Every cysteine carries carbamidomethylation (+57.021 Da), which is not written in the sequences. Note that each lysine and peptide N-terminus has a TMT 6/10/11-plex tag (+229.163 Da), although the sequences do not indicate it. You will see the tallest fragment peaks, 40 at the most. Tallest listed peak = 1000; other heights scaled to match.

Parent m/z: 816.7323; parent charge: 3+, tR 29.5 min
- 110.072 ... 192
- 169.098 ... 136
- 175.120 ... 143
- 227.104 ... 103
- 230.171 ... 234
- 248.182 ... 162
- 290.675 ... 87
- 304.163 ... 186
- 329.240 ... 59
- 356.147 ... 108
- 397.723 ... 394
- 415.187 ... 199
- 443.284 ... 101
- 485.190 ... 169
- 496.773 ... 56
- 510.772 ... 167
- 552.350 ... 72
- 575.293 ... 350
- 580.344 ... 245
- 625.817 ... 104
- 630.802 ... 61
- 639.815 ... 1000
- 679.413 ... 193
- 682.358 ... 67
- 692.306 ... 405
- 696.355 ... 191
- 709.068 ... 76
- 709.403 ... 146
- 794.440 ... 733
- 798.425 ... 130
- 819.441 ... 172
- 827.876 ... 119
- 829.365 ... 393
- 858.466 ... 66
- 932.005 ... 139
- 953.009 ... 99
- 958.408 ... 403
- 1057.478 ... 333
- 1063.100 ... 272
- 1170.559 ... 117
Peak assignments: imm(H) 110.072; y1 175.120; int PE 227.104; cleaved tag 230.171; b3^2+ 290.675; y2 304.163; b1 329.240; int PEE 356.147; b5^2+ 397.723; y7^2+ 415.187; b2 443.284; int PEEE 485.190; b7^2+ 510.772; a3 552.350; b8^2+ 575.293; b3 580.344; b9^2+ 639.815; b4 679.413; y6 692.306; b10^2+ 696.355; b5 794.440; y14^2+ 827.876; y7 829.365; y8 958.408; y9 1057.478; y10 1170.559
Sequences that fit: {"VNHVDPEEEIVEHGAMEER": "99%"}
Bonds covered: 14 of 18; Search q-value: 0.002; Source protein: Sperm-associated antigen 5 (SPAG5, Q96R06); Position in protein: 260-278; Neutral mass: 2447.175 Da; Order not shown by the fragments: P6-E7, G14-E17

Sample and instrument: This sample is of Homo sapiens origin. Conditions of this sample: strain: NCI-H1155; material: cells; health: lung cancer cell line; dose: 1 µM; time: 3 h; extract: IMAC phosphopeptide enrichment; tmt channels: DMSO vehicle, foretinib, cabozantinib (duplicates each). The peptides result from digestion with trypsin. Source instrument: Q Exactive.